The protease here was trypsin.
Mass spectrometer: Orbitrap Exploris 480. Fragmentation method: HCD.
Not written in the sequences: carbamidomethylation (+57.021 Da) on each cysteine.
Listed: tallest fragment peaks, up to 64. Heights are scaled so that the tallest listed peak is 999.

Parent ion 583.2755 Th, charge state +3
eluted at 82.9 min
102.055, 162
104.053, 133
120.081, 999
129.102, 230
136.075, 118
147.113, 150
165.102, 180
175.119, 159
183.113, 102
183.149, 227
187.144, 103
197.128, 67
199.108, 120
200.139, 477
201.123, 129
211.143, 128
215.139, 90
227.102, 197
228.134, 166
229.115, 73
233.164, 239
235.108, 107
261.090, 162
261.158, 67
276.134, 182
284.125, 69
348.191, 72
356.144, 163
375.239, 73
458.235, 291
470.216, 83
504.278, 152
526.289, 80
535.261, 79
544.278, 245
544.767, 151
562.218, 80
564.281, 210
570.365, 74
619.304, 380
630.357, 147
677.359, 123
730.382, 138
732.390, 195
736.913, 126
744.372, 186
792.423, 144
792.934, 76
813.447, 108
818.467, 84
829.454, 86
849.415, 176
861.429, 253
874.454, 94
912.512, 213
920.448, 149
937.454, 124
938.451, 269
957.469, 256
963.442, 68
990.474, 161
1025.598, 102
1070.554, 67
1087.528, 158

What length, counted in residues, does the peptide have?
Residue count: 15.

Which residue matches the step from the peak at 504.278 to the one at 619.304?
Spacing 115.026 -> aspartate (D), residue mass 115.027.

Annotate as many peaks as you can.
175.119 -> y1+; 375.239 -> y3+; 504.278 -> y4+; 619.304 -> y5+; 732.390 -> y6+; 861.429 -> y7+; 990.474 -> y8+; 1087.528 -> y9+; 744.372 -> y13++; 261.090 -> b2+; 562.218 -> b5+; 535.261 -> y9-H2O++; 356.144 -> PEE internal; 102.055 -> E immonium; 104.053 -> M immonium

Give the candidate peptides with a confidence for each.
{"MEVDSVPEELDEISR": "99%"}

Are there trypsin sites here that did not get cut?
The peptide contains none.

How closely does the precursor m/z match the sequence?
Using the theoretical m/z of 583.2733, one obtains an error of +3.7 ppm.